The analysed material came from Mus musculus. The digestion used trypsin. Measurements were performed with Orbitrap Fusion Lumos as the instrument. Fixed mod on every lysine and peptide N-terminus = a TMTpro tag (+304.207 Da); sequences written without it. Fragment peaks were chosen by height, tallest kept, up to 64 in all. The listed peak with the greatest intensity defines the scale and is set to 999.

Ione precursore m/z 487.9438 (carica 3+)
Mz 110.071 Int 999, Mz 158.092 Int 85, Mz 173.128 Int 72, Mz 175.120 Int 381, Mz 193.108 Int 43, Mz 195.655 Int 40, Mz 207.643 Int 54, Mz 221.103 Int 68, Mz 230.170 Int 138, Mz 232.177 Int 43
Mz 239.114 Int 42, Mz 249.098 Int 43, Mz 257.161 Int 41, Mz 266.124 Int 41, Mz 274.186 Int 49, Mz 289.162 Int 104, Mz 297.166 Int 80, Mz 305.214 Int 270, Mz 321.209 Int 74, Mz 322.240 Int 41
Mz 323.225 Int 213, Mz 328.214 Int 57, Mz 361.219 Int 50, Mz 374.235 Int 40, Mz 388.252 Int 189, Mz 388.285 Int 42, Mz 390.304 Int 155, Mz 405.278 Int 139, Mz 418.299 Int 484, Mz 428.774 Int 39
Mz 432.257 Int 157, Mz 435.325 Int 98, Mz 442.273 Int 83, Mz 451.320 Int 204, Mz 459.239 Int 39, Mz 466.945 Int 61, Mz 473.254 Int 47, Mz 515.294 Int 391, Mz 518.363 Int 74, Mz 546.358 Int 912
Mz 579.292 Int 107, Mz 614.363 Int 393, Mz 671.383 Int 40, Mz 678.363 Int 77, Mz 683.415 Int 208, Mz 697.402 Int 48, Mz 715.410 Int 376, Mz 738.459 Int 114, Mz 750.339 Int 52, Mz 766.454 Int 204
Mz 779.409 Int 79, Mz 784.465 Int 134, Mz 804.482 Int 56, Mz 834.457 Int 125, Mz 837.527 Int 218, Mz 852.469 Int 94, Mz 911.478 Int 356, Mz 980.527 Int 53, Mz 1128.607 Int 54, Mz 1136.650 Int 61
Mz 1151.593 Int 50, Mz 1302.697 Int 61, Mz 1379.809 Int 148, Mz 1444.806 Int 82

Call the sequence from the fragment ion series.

The neutral mass of the precursor (m/z 487.9438, 3+) is 1460.810 Da.

The y ions, taken from the C-terminus, build up from water plus a proton (19.018):
y1 175.120: +156.102 = R
y2 274.186: +99.066 = V
y3 361.219: +87.033 = S
y4 432.257: +71.038 = A
y5 579.292: +147.035 = M(+15.99)
y6 678.363: +99.071 = V
y7 779.409: +101.046 = T
Subtract the last y ion from the whole peptide (MH+): 682.41 = an unassigned stretch

b-ion ladder, read starting at the N-terminus, from a single proton (1.007):
b1 418.299: +417.292 = L/I with the terminal +304.21
b2 546.358: +128.059 = Q
b3 683.415: +137.057 = H
b4 784.465: +101.050 = T

This spectrum was matched to IQHTVM[+15.9949]ASVR, which has a computed mass of 1460.809 Da. Note that the steps do not separate L from I.

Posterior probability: 0.99
Fragment assignments:
immonium H	110.07
y1-NH3	158.09
y1	175.12
internal HT-H2O	221.10
internal HT	239.11
y2-NH3	257.16
internal QH	266.12
y2	274.19
tag ion	305.21
y3	361.22
a1	390.30
b1	418.30
y4	432.26
b5 2+	442.27
y5-CH4SO	515.29
a2	518.36
b2	546.36
y5	579.29
y6-CH4SO	614.36
y6	678.36
b3	683.42
y7-CH4SO	715.41
b4-H2O	766.45
y7	779.41
b4	784.47
y8-CH4SO	852.47
y9-CH4SO	980.53